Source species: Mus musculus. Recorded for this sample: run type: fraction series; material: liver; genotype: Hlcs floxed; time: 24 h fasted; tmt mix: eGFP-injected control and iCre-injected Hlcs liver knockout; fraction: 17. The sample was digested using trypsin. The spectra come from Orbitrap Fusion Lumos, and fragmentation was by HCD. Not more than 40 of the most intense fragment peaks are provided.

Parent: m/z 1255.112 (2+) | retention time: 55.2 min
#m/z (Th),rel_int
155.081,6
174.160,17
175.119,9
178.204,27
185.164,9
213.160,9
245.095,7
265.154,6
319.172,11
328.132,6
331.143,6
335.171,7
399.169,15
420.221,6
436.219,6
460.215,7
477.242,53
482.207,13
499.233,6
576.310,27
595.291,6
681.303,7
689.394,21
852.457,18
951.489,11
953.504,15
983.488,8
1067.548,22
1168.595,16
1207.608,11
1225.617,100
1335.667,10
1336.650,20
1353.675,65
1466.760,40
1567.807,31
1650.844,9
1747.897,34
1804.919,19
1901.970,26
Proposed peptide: VLGC[Carbamidomethyl]NPGPM[Oxidation]TLQGTNTYLVGTGSR - 0.75; alternatively VLGC[Carbamidomethyl]NP[Oxidation]GPMTLQGTNTYLVGTGSR - 0.20; alternatively VLGC[Carbamidomethyl]NPGP[Oxidation]MTLQGTNTYLVGTGSR - 0.05
The fragments leave the site open.
Protein match: Endoribonuclease LACTB2 (Lactb2, Q99KR3) | Protein positions: 18-41 | Species: Mus musculus
Fragment assignments under the best match: [(155.081, "internal PG"), (175.119, "y1"), (185.164, "a2"), (213.160, "b2"), (245.095, "internal PM[Oxidation]"), (319.172, "y3"), (331.143, "internal LGC[Carbamidomethyl]"), (399.169, "internal PGPM[Oxidation]"), (420.221, "y4"), (460.215, "y5-NH3"), (477.242, "y5"), (576.310, "y6"), (681.303, "b7-NH3"), (689.394, "y7"), (852.457, "y8"), (951.489, "y19-CH4SO++"), (953.504, "y9"), (983.488, "y19++"), (1067.548, "y10"), (1168.595, "y11"), (1207.608, "y12-H2O"), (1225.617, "y12"), (1335.667, "y13-H2O"), (1336.650, "y13-NH3"), (1353.675, "y13"), (1466.760, "y14"), (1567.807, "y15"), (1650.844, "y16-CH4SO"), (1747.897, "y17-CH4SO"), (1804.919, "y18-CH4SO"), (1901.970, "y19-CH4SO")]